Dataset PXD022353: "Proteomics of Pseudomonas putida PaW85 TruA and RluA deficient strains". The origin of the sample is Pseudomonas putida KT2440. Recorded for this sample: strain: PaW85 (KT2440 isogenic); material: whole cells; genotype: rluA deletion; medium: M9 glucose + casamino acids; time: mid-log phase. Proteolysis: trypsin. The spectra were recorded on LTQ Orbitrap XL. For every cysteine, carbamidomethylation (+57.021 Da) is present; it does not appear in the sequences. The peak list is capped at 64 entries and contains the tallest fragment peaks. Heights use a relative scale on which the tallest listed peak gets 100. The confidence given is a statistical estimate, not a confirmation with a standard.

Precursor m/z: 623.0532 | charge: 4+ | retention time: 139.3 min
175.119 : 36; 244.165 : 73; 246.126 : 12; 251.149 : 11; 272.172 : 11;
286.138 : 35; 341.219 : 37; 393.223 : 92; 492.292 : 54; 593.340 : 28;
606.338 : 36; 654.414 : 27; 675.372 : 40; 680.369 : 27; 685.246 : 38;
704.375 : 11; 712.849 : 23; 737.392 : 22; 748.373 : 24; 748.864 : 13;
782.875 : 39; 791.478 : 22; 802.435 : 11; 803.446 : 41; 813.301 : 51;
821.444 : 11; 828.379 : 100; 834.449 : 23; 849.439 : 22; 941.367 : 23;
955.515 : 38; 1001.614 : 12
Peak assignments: y1+ (175.119); internal LH (251.149); b3+ (286.138); y3+ (393.223); y4+ (492.292); y5+ (593.340); y6+ (680.369); b13++ (712.849); y7+ (737.392); b14++ (748.373); b15++ (828.379); y8+ (834.449)
Call: DGLILHLSEHHGDACPGSTVFAR [50%] or EGLVLHLSEHHGDACPGSTVFAR [40%]
More than one sequence is compatible with the scan.